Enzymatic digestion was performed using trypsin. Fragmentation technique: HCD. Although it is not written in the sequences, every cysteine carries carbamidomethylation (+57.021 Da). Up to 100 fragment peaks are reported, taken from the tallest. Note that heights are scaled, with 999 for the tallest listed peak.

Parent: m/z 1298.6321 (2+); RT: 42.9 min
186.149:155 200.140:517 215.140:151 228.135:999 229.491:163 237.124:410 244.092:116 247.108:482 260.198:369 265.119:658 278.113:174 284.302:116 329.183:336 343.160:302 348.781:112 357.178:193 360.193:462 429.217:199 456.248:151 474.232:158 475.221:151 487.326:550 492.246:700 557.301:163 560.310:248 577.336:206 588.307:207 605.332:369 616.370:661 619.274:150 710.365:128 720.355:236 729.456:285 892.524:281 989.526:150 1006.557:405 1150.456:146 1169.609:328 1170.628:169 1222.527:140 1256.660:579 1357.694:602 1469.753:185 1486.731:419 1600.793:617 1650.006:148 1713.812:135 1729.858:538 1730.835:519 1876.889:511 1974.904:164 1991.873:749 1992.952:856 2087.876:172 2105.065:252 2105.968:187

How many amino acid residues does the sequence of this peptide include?
It has 21 residues.

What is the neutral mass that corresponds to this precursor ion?
The calculation (m/z − 1.00728) × 2 returns 2595.250 Da.

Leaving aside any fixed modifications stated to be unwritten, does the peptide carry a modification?
None to report.

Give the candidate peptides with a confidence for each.
YTINIDFENETSYNYIENIIK (almost certain, 99%)

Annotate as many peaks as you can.
y2: 260.198
y4: 487.326
y5: 616.370
y6: 729.456
y7: 892.524
y8: 1006.557
y9: 1169.609
y10: 1256.660
y11: 1357.694
y12: 1486.731
y13: 1600.793
y14: 1729.858
y15: 1876.889
b2: 265.119
b4: 492.246
b5: 605.332
b6: 720.355
y8-NH3: 989.526
y16-NH3: 1974.904
b2-H2O: 247.108
b3-H2O: 360.193
b4-H2O: 474.232
b4-NH3: 475.221
b5-NH3: 588.307
b10-NH3: 1222.527
a2: 237.124
a5: 577.336
internal IN-CO: 200.140
internal TI: 215.140
internal IN: 228.135
internal EN: 244.092
internal YN: 278.113
internal TIN: 329.183
internal NID: 343.160
internal IEN: 357.178
internal INID: 456.248